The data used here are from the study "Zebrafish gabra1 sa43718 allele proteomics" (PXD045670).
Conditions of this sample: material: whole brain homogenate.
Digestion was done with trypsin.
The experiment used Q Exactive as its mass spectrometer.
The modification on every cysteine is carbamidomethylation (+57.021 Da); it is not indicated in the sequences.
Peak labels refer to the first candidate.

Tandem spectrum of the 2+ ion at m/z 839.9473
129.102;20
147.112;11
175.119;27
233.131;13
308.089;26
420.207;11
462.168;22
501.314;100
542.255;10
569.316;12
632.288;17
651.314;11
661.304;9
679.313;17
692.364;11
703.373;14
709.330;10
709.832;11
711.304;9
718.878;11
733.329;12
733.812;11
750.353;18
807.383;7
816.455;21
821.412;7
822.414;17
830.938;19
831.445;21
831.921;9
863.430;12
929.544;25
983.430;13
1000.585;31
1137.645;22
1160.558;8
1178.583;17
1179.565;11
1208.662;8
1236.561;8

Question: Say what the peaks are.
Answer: 175.119 y1 +R, 501.314 y4 +PTK, 703.373 y6 +SD, 816.455 y7 +L, 929.544 y8 +I, 1000.585 y9 +A, 1137.645 y10 +H, 569.316 y10++, 1208.662 y11 +A, 718.878 y13++ +NN, 542.255 b5, 679.313 b6 +H, 750.353 b7 +A, 863.430 b8 +I, 1178.583 b11 +LSD, 661.304 b6-H2O, 733.329 b7-NH3, 1160.558 b11-H2O, 830.938 precursor-H2O++, 831.445 precursor-NH3++

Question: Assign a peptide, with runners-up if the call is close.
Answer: EINNAHAILSDPTKR
Reliability: very high, 99%

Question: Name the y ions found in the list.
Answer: y1, y4, y6, y7, y8, y9, y10, y11 and y13.

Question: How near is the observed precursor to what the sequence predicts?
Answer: Taking 839.9472 as the calculated m/z, the error equals +0.1 ppm.